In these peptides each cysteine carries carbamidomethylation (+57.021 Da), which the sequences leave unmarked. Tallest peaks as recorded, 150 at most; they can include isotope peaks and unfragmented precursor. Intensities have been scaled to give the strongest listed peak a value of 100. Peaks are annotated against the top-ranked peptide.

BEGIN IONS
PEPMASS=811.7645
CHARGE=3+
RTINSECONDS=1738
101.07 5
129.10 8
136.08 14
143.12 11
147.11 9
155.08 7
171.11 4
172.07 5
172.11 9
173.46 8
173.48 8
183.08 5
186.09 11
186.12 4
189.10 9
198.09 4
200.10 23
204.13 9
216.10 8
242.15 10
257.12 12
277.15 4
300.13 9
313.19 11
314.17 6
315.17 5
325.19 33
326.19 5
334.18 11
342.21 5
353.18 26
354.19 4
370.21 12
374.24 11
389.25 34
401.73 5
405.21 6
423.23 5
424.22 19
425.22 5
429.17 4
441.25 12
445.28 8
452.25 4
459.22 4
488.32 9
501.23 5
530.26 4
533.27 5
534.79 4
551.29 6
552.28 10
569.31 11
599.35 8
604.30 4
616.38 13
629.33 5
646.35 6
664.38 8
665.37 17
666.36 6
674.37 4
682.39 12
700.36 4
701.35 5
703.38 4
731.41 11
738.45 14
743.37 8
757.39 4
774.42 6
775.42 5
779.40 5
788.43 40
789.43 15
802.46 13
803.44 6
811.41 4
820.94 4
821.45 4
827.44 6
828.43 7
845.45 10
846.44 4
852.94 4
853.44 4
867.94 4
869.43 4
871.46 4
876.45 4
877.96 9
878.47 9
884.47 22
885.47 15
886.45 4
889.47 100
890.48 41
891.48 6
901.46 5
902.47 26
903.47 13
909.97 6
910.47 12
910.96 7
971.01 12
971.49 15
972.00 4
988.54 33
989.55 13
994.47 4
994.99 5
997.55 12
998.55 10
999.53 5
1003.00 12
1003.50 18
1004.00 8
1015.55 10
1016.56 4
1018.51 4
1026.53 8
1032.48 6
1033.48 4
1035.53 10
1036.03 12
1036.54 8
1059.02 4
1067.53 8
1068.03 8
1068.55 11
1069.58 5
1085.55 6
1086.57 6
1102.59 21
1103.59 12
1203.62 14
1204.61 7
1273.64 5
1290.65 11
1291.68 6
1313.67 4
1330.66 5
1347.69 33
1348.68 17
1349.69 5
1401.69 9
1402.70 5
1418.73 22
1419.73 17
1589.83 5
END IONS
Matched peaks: 101.07: a1 | 129.10: y1-H2O | 136.08: immonium Y | 143.12: GI-CO internal | 147.11: y1 | 171.11: GI internal | 172.11: a2 | 183.08: b2-NH3 | 198.09: TN-H2O internal | 200.10: b2 | 216.10: TN internal | 242.15: QL internal | 257.12: b3 | 277.15: LY internal | 313.19: IAQ internal | 334.18: LYG internal | 342.21: a4 | 353.18: b4-NH3 | 354.19: b4-NH3 13C | 370.21: b4 | 389.25: y2 | 405.21: QLY internal | 423.23: b5-H2O | 424.22: b5-NH3 | 425.22: b5-NH3 13C | 441.25: b5 | 488.32: y3 | 551.29: b6-H2O | 552.28: b6-NH3 | 569.31: b6 | 599.35: y4-NH3 | 616.38: y4 | 664.38: b7-H2O | 665.37: b7-NH3 | 682.39: b7 | 701.35: y13-NH3++ | 731.41: y5 | 757.39: y14-H2O++ | 788.43: y6 | 789.43: y6 13C | 827.44: b8-H2O | 828.43: b8-NH3 | 845.45: b8 | 867.94: y16-NH3++ | 871.46: y7-H2O | 876.45: y16++ | 884.47: b9-H2O | 885.47: b9-H2O 13C | 889.47: y7 | 890.48: y7 13C | 891.48: y7 13C2 | 902.47: b9 | 903.47: b9 13C | 988.54: y8 | 989.55: y8 13C | 997.55: b10-H2O | 998.55: b10-H2O 13C | 1015.55: b10 | 1016.56: b10 13C | 1069.58: b11-NH3 | 1085.55: y9-NH3 | 1102.59: y9 | 1103.59: y9 13C | 1203.62: y10 | 1204.61: y10 13C | 1273.64: y11-NH3 | 1290.65: y11 | 1313.67: b14-H2O | 1330.66: y12-NH3 | 1347.69: y12 | 1401.69: y13-NH3 | 1402.70: y13-NH3 13C | 1418.73: y13 | 1419.73: y13 13C
Matches:
#1 QAGIAQLYGIAGSTNVTGDQVK(+114.04)K (confidence 99%)
PTMs: a diglycine remnant of ubiquitin on K22
Bond coverage: 21 of 22
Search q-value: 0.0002
Protein match: Fructose-1,6-bisphosphatase 1 (Fbp1, Q9QXD6)
Position in protein: 51-73
Protein's organism: Mus musculus
Observed mass: 2432.272 Da
Order not fixed by the main ion series: Q1-A2

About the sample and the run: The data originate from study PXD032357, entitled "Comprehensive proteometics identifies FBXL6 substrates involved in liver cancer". Derived from Mus musculus. Conditions of this sample: material: liver tissue; health: tumour-adjacent tissue. Proteolysis was carried out with trypsin. Peptides were fragmented with HCD and the spectra were recorded on Orbitrap Fusion.